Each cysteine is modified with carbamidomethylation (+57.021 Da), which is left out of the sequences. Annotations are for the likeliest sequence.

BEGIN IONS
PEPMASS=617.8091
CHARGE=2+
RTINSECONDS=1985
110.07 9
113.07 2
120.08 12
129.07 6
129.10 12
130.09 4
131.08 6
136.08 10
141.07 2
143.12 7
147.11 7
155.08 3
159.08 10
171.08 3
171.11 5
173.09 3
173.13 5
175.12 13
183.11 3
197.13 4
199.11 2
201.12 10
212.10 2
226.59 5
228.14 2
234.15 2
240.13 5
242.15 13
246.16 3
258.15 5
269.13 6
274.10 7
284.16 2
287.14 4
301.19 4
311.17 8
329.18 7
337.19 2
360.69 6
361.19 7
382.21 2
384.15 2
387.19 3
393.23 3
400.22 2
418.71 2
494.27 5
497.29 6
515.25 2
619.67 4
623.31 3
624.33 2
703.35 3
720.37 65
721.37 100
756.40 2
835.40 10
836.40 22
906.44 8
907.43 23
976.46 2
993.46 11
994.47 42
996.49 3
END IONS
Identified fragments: 175.12 [y1], 246.16 [y2], 393.23 [y3], 494.27 [y4], 623.31 [y5], 720.37 [y6], 360.69 [y6(2+)], 835.40 [y7], 906.44 [y8], 993.46 [y9], 129.07 [b2], 242.15 [b3], 329.18 [b4], 400.22 [b5], 515.25 [b6], 703.35 [y6-NH3], 976.46 [y9-NH3], 311.17 [b4-H2O], 382.21 [b5-H2O], 301.19 [a4], 240.13 [int(GLS-H2O)], 258.15 [int(GLS)], 274.10 [int(SAD)], 387.19 [int(LSAD)], 120.08 [F immonium]
Putative IDs:
1. AGLSADPETFAR, 0.99
PTMs: none
Mass error: +3.8 ppm
Explained intensity: 38%
Cleavages seen: 10 of 11
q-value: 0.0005
Observed mass: 1233.604 Da
Termini: one end was not made by the enzyme
Order not shown by the fragments: A1-G2

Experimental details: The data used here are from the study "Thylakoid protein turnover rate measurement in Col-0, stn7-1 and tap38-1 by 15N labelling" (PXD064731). Sample: Arabidopsis thaliana. The study asks how state transitions affect thylakoid protein turnover in Arabidopsis. In vivo 15N labelling was used to measure turnover rates in wild type Col-0 and in stn7-1 and tap38-1 knockout mutants, which are locked in State I and State II respectively. Only two wild-type runs, at labelling time points T0 and T1, are present here. Experimental condition: strain: Col-0; genotype: wild type; treatment: 15N metabolic labelling. Enzymatic digestion was performed using trypsin. MS2 spectra: HCD, acquired on Orbitrap Exploris 240.